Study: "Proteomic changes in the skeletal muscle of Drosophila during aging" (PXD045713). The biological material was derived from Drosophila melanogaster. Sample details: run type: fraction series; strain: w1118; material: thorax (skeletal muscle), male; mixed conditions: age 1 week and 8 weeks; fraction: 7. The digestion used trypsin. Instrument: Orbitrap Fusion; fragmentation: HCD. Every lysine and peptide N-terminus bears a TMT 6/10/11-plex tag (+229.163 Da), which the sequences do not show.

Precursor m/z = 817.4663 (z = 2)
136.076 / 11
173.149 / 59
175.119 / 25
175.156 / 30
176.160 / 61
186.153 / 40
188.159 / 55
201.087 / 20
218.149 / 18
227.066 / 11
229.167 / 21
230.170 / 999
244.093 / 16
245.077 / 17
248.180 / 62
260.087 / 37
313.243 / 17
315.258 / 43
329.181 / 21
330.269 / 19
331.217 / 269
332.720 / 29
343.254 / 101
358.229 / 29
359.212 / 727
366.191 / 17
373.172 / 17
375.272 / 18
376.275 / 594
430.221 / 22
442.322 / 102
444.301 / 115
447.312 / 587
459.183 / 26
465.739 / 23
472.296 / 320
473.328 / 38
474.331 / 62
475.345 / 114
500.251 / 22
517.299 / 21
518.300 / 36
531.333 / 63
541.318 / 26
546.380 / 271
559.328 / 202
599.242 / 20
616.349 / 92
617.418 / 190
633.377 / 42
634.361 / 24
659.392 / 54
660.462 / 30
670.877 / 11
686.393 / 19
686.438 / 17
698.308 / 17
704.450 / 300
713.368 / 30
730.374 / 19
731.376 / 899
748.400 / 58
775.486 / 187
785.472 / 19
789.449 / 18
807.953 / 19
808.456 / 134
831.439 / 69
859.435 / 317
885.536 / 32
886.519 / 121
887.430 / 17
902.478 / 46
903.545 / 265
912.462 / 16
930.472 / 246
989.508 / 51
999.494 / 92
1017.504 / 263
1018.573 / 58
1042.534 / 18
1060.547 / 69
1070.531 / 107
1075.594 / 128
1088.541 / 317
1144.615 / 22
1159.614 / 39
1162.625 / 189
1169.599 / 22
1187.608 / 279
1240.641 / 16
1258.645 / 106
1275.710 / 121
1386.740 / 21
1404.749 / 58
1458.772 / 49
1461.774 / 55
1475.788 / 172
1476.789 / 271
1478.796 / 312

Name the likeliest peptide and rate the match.
ELSGDQASAVAK [probable, 90%]

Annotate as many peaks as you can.
230.170: intact tag | 244.093: int. DQ | 260.087: int. SGD | 329.181: int. ASAV | 331.217: a(1) | 359.212: b(1) | 373.172: int. LSGD | 376.275: y(1) | 444.301: a(2) | 447.312: y(2) | 472.296: b(2) | 531.333: a(3) | 541.318: b(3)-H2O | 546.380: y(3) | 559.328: b(3) | 616.349: b(4) | 617.418: y(4) | 686.438: y(5)-H2O | 704.450: y(5) | 713.368: b(5)-H2O | 731.376: b(5) | 775.486: y(6) | 808.456: p-H2O++ | 831.439: a(6) | 859.435: b(6) | 885.536: y(7)-H2O | 886.519: y(7)-NH3 | 902.478: a(7) | 903.545: y(7) | 912.462: b(7)-H2O | 930.472: b(7) | 989.508: a(8) | 999.494: b(8)-H2O | 1017.504: b(8) | 1018.573: y(8) | 1060.547: a(9) | 1070.531: b(9)-H2O | 1075.594: y(9) | 1088.541: b(9) | 1144.615: y(10)-H2O | 1159.614: a(10) | 1162.625: y(10) | 1169.599: b(10)-H2O | 1187.608: b(10) | 1240.641: b(11)-H2O | 1258.645: b(11) | 1275.710: y(11)